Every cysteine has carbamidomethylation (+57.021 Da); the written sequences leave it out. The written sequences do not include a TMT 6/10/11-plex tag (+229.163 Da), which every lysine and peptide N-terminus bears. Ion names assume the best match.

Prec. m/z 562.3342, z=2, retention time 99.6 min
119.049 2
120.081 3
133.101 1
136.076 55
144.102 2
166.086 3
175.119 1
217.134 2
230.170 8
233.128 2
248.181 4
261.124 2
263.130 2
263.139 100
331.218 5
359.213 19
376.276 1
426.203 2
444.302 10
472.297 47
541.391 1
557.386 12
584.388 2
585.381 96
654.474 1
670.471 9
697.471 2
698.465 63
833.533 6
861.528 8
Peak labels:
- imm. F, 120.081
- imm. Y, 136.076
- y1+, 166.086
- intact tag, 230.170
- int. YP-CO, 233.128
- int. YP, 261.124
- y2+, 263.139
- a1+, 331.218
- b1+, 359.213
- y3+, 426.203
- a2+, 444.302
- b2+, 472.297
- a3+, 557.386
- b3+, 585.381
- a4+, 670.471
- b4+, 698.465
- a5+, 833.533
- b5+, 861.528
Putative peptide: ELLLYPF
Match probability: 99%
Mods: only the fixed ones
Molecular formula: C54[13C]4H87N8[15N]O13
Theoretical neutral mass: 1122.6528 Da
Error: +0.9 ppm
Matched intensity: 95%
From protein: Bicarbonate transport system permease protein CmpB (cmpB, Q55106)
Species: Synechococcus elongatus
Cleavage: one end was not made by the enzyme

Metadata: The sample is from Synechococcus elongatus PCC 7942 = FACHB-805. Protease used: trypsin. The instrument in this experiment was Orbitrap Fusion Lumos; ions were fragmented by HCD.